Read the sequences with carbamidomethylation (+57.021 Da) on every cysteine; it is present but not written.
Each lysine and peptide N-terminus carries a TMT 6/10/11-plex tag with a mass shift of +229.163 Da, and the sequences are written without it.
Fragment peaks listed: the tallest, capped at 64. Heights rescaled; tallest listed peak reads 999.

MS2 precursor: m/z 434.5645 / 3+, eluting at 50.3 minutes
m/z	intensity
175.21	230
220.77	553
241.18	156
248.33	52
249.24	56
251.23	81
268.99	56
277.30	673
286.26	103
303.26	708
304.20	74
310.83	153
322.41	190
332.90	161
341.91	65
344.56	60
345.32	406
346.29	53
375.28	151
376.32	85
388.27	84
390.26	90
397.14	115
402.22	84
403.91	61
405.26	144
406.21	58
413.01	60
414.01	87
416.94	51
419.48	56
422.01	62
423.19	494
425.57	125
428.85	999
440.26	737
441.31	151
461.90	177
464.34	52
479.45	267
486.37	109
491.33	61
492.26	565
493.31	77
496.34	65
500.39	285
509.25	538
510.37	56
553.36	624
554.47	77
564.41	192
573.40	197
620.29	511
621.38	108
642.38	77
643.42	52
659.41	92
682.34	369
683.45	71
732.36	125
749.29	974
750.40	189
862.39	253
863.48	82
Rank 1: DFQELHQR, probability 99%
PTMs: only the fixed ones
Formula: C54[13C]4H89N16[15N]O17
Precursor mass error: -0.8 ppm
Bonds covered: 7 of 7
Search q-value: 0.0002
Source protein: protein disulfide-isomerase (PAPYR_3746, A0ABQ8ULF6)
Location: 199-206
Species: Paratrimastix pyriformis
Residues the ladder does not order: none
Peak assignments:
y1	175.21
y3++	220.77
y4++	277.30
y2-NH3	286.26
y2	303.26
y5++	341.91
b1	345.32
b4++	375.28
precursor-H2O+++	428.85
y3	440.26
y3 M+1	441.31
a2	464.34
y7++	479.45
b6-H2O++	491.33
b2	492.26
b2 M+1	493.31
b6++	500.39
y4	553.36
y4 M+1	554.47
b7++	564.41
b3	620.29
b3 M+1	621.38
y5	682.34
y5 M+1	683.45
b4	749.29
b4 M+1	750.40
b5	862.39
b5 M+1	863.48

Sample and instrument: The sample under study is from Paratrimastix pyriformis. The peptides come from proteins digested with trypsin. MS2 spectra: CID, acquired on Orbitrap Fusion. Fragment masses are of low resolution, good to about 0.5 m/z.